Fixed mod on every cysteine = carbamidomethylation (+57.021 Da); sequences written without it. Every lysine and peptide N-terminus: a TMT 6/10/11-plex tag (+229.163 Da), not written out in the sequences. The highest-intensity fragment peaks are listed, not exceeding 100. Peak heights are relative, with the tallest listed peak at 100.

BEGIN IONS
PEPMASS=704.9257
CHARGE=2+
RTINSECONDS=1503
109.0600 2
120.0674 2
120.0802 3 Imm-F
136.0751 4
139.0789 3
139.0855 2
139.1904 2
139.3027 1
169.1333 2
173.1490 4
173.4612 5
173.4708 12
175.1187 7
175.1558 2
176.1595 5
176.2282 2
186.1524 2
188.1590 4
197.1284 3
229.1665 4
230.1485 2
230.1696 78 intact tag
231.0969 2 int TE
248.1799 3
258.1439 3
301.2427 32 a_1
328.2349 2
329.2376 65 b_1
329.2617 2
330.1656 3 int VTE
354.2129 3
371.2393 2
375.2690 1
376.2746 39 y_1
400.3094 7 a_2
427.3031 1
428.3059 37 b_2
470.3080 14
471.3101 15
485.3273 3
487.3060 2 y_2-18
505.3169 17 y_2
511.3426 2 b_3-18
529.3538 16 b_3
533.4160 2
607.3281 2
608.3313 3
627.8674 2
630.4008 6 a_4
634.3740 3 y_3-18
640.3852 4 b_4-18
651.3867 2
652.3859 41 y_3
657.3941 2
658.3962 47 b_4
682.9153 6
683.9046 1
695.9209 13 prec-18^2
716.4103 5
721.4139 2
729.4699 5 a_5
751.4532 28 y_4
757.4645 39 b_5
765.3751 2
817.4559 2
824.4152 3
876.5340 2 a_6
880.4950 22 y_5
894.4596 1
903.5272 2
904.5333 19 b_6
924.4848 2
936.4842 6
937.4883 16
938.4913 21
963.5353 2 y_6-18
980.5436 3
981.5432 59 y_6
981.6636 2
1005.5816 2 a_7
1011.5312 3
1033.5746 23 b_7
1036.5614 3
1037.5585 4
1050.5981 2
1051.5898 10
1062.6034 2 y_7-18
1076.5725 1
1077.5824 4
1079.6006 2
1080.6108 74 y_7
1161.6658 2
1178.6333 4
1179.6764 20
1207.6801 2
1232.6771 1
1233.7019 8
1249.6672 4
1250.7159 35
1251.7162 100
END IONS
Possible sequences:
#1 VVTEVFEK | 0.99
Chemical formula: C60[13C]8H111N11[15N]2O18
Precursor mass error: -0.8 ppm
Explained intensity: 63%
Protein: 3-isopropylmalate dehydrogenase (CTHT_0023800, G0S522)
Protein's organism: Chaetomium thermophilum
Measured neutral mass: 1407.837 Da
Stretches of unproven order: none
Apparently also in the isolation window: TFELTDVPVR, 2+, precursor 703.40. Ions: y_1 175.1187, y_3 371.2393, y_4 470.3080, b_3 607.3281, b_6 936.4842

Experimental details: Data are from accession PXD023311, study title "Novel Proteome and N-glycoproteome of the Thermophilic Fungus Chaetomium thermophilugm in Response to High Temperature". Sample: Thermochaetoides thermophila. Sample details: strain: CGMCC 3.17990; material: mycelium; medium: CCM medium; time: 3 days growth; temperature: 30, 50 and 55 °C mixed in one TMT set; fraction: 1. The protein sample was treated with trypsin for digestion. Acquired on Q Exactive Plus with HCD.